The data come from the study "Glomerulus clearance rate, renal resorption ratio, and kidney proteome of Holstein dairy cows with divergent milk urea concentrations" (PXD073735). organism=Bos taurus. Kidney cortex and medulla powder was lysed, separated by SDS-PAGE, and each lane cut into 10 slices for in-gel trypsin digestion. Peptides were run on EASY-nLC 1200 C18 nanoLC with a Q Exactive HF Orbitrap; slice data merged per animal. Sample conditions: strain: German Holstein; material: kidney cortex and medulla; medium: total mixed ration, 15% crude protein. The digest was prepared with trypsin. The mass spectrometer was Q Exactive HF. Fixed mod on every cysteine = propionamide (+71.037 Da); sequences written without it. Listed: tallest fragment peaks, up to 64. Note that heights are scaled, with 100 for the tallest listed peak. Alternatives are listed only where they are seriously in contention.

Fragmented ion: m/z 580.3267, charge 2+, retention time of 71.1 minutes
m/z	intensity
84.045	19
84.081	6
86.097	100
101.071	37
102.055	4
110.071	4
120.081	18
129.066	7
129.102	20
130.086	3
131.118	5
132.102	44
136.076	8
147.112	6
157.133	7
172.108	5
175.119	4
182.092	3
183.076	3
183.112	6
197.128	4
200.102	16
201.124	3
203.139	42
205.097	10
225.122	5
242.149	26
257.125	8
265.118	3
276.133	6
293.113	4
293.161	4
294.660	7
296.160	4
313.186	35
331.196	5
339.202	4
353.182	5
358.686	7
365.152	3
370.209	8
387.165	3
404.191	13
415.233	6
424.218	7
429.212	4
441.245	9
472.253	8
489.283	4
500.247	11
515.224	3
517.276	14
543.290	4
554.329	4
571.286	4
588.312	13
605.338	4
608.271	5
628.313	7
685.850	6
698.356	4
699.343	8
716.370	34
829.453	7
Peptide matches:
  FGAQLAQIQAL | 0.99
Modifications: none | Chemical formula: C53H86N14O15 | Calculated monoisotopic mass: 1158.6397 Da | Error: -0.7 ppm | Intensity explained: 73% | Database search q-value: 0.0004 | Protein match: Keratin, type I cytoskeletal 19 (KRT19, P08728) | Species: Bos taurus | Termini: one end was not made by the enzyme | Order not shown by the fragments: F1-G2
Annotated peaks: 86.10 is immonium L/I | 132.10 is y1 | 203.14 is y2 | 101.07 is immonium Q | 313.19 is y3-H2O | 716.37 is b7 | 242.15 is int. QL | 84.05 is immonium Q-NH3 | 120.08 is immonium F | 200.10 is int. AQ | 517.28 is b5 | 404.19 is b4 | 588.31 is b6 | 500.25 is b5-NH3 | 205.10 is b2 | 441.25 is int. QLAQ | 370.21 is int. QIQ | 257.13 is int. GAQ | 699.34 is b7-NH3 | 829.45 is b8 | 129.07 is int. GA | 276.13 is b3 | 331.20 is y3 | 172.11 is int. AQ-CO | 571.29 is b6-NH3 | 489.28 is a5 | 698.36 is b7-H2O | 387.17 is b4-NH3